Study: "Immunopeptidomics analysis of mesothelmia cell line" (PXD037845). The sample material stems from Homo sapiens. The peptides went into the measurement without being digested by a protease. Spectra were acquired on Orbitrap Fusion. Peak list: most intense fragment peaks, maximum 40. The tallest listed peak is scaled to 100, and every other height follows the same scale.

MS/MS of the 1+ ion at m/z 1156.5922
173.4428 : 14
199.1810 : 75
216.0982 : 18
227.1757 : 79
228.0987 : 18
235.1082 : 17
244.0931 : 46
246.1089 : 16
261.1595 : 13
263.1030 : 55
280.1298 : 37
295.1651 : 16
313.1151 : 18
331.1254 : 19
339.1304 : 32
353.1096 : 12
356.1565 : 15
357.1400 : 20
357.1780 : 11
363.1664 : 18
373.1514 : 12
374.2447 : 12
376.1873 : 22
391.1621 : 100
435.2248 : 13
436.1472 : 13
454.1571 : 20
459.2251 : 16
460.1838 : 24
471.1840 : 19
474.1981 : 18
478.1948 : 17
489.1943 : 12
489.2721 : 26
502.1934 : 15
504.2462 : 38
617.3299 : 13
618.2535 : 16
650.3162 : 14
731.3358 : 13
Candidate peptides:
* LIFDQSGTYL [confident]
Modifications: none
Chemical formula: C54H81N11O17
Calculated mass: 1155.5812 Da
Explained intensity: 51%
Protein: Pre-mRNA-processing factor 19 (PRPF19, Q9UMS4)
Position in protein: 441-450
Species: Homo sapiens
Measured neutral mass: 1155.585 Da
Order taken from the database: S6-T8, Y9-L10
Labelled peaks: 391.16 [internal FDQ]; 227.18 [b2]; 199.18 [a2]; 504.25 [internal IFDQ]; 489.27 [b4]; 376.19 [internal IFD]; 331.13 [internal DQS]; 313.12 [internal DQS-18]; 228.10 [internal SGT-18]; 478.19 [internal FDQS]; 246.11 [internal SGT]; 295.17 [y2]; 650.32 [y6-18]; 435.22 [y4-18]; 617.33 [b5]; 374.24 [b3]